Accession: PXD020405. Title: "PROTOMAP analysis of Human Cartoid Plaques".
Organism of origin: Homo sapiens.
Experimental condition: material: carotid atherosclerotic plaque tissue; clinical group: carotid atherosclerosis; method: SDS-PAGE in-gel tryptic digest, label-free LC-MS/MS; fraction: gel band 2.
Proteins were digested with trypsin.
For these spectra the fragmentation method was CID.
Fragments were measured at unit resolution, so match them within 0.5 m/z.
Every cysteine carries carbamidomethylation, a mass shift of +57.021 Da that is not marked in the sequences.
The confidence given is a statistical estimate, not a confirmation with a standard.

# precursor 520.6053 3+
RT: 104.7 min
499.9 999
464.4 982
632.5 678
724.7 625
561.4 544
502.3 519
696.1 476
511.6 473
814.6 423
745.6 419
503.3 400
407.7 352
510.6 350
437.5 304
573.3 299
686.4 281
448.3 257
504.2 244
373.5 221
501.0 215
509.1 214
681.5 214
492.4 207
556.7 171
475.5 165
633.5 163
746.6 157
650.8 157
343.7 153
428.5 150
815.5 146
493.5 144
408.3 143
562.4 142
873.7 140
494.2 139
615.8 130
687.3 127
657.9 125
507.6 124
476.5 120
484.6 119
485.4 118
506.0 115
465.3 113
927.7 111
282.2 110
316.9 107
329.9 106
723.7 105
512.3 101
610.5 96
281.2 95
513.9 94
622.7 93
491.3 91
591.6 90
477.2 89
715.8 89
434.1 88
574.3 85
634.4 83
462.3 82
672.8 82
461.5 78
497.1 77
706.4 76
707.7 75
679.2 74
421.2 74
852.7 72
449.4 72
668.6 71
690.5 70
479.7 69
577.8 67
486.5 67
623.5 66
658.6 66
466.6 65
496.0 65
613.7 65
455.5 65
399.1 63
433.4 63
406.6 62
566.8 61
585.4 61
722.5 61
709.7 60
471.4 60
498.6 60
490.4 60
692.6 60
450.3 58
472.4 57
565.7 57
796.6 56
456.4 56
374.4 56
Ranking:
* ITENDIQIALDDAK selected as M+1 | very likely
* LTNQNDELEEKVK | long shot
The evidence is split between these peptides.
Mods: none | Backbone bonds with an ion: 7 of 13 | Precursor neutral mass: 1558.794 Da (M+1 peak) | Order not shown by the fragments: T2-D5, D11-K14
Interpreted peaks (first sequence): b9^2 499.9, b8^2 464.4, y6 632.5, y5 561.4, b7 814.6, y7 745.6, b7^2 407.7, y8^2 437.5, b5 573.3, b6 686.4, y4 448.3, y7^2 373.5, b10^2 556.7, y6+i 633.5, y7+i 746.6, b7+i 815.5, y5+i 562.4, y9^2 494.2, b6+i 687.3, y6^2 316.9, y13^2 723.7, b5+i 574.3, y4+i 449.4